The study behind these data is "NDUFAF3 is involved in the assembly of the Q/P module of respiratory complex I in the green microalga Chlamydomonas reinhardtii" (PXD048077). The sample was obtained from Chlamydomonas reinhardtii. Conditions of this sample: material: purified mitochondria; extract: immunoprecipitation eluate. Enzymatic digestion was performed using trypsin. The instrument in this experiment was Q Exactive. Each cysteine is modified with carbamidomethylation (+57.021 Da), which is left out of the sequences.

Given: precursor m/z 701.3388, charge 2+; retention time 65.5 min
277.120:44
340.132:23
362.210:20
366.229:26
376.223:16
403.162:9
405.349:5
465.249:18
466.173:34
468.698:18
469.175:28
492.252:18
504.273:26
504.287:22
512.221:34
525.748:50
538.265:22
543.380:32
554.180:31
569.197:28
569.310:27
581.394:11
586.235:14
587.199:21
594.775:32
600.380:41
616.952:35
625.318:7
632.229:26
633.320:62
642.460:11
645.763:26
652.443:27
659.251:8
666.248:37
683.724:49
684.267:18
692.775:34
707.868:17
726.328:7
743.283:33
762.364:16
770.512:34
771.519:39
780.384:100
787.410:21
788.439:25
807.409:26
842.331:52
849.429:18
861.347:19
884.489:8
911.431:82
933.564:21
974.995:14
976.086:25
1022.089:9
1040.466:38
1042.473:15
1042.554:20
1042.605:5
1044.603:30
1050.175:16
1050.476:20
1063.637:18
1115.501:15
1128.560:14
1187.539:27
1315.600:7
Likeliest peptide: TLFEMFEQSAAK
Match probability: 0.99
Other candidates: -
PTMs: none; Chemical formula: C63H96N14O20S; Mass error: -1.1 ppm; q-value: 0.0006; Neutral mass: 1400.663 Da
Identified fragments: 362.210 b3; 376.223 y4; 504.273 y5; 512.221 y9-NH3++; 633.320 y6; 762.364 y7-H2O; 780.384 y7; 911.431 y8; 1040.466 y9; 1187.539 y10